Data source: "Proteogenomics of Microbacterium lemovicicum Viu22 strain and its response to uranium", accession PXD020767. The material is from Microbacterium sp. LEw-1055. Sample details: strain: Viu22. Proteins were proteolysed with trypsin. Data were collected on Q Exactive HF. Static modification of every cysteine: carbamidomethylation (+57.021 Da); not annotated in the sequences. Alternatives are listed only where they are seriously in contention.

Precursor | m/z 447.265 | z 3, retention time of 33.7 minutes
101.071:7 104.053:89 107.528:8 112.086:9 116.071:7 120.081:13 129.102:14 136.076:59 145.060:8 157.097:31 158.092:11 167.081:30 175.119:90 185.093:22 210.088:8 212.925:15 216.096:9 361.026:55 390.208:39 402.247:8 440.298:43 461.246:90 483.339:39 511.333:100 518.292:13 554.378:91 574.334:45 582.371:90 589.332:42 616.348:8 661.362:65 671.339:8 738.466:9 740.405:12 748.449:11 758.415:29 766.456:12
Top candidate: RLVAAAPSLASQR
Est. probability: 0.75
Also possible: RLVAAAPSIASQR (0.20)
Measured neutral mass: 1338.773 Da
What each peak is under the best match: y(1) +R 175.12 | y(3) +SQ 390.21 | y(4) +A 461.25 | y(5) +L 574.33 | y(6) +S 661.36 | y(7) +P 758.42 | b(4) 440.30 | b(5) +A 511.33 | b(6) +A 582.37 | b(8) +PS 766.46 | y(1)-17 158.09 | y(7)-18 740.41 | b(8)-18 748.45 | a(5) 483.34 | a(6) 554.38 | a(8) 738.47 | int(PS-28) 157.10 | int(PS-18) 167.08 | int(PS) 185.09 | int(SQ) 216.10 | imm(Q) 101.07 | imm(R-17) 112.09